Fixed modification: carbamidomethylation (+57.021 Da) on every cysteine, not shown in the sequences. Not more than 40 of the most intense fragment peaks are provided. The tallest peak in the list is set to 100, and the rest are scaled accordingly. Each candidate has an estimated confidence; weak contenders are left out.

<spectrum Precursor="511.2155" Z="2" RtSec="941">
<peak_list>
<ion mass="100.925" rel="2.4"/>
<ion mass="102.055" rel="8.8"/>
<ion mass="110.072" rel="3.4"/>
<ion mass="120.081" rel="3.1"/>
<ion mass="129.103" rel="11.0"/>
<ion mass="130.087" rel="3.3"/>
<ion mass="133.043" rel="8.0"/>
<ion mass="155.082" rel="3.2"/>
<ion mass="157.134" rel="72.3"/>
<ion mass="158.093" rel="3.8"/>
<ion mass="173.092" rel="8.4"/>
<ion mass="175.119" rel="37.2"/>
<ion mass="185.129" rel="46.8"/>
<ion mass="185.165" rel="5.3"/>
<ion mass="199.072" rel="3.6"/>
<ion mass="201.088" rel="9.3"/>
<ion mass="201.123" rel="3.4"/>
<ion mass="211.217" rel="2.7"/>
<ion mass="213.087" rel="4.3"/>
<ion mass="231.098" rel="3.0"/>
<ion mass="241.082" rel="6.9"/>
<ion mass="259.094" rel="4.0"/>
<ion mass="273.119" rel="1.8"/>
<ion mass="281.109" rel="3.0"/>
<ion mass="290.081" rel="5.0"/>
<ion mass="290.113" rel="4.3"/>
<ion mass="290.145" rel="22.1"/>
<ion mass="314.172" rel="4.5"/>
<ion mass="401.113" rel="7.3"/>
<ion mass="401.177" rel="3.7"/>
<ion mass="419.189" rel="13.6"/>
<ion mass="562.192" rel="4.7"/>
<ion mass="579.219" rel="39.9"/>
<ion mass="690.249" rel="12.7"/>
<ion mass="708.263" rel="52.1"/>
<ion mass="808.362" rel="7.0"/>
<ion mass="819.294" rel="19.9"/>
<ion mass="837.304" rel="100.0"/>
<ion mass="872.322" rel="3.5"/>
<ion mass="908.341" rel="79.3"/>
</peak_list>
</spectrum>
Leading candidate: LAEECEDR
Conf.: very high
Mods: only the fixed ones; Monoisotopic mass: 1020.4182 Da; Precursor mass error: -1.7 ppm; Intensity explained: 90%; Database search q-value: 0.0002; Organism: Clostridioides difficile; Order taken from the database: none
Annotation: 175.119 [y_1] | 290.145 [y_2] | 419.189 [y_3] | 579.219 [y_4] | 290.113 [y_4++] | 708.263 [y_5] | 837.304 [y_6] | 908.341 [y_7] | 185.129 [b_2] | 314.172 [b_3] | 158.093 [y_1-NH3] | 273.119 [y_2-NH3] | 401.177 [y_3-H2O] | 562.192 [y_4-NH3] | 281.109 [y_4-H2O++] | 690.249 [y_5-H2O] | 819.294 [y_6-H2O] | 157.134 [a_2] | 173.092 [int AE-CO] | 201.088 [int AE] | 231.098 [int EE-CO] | 241.082 [int EE-H2O] | 259.094 [int EE] | 290.081 [int EC] | 102.055 [imm. E] | 133.043 [imm. C(cam)]

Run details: Origin (species): Clostridioides difficile 630. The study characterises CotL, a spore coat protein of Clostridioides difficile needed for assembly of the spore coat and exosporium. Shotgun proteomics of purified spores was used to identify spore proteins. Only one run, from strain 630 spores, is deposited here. The sample: strain: 630; material: spores; extract: total spore proteins, urea 8 M. Proteolytic enzyme: trypsin. Measured on Q Exactive HF (HCD).